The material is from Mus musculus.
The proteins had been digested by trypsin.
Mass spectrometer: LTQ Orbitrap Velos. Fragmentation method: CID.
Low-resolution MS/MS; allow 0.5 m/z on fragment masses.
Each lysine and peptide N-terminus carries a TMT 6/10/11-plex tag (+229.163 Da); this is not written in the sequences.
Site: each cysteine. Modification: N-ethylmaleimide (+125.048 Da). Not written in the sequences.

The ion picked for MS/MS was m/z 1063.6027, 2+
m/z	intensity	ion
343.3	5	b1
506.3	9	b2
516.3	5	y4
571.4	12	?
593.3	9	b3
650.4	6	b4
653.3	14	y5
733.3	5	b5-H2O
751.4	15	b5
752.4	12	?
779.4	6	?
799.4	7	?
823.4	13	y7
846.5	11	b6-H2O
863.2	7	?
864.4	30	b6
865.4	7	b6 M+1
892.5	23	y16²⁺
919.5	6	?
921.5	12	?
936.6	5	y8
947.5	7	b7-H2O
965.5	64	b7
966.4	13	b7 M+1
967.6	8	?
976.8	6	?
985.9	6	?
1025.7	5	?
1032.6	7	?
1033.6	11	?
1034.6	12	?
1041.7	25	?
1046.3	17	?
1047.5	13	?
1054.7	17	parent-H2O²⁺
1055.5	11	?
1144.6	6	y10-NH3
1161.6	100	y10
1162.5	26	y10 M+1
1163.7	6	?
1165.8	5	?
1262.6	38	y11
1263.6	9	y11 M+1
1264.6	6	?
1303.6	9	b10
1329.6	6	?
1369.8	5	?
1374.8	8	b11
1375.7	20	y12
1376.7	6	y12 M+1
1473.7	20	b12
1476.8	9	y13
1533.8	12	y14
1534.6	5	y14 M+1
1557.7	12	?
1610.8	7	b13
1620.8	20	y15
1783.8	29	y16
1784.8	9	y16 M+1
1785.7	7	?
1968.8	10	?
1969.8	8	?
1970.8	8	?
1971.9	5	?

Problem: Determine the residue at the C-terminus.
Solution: That is arginine (R).

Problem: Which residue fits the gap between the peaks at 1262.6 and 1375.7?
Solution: The gap equals 113.1 and corresponds to leucine or isoleucine (L/I), which has a residue mass of 113.1.

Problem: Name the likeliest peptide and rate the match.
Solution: IYSGTLTPQLAVHNINR (0.99)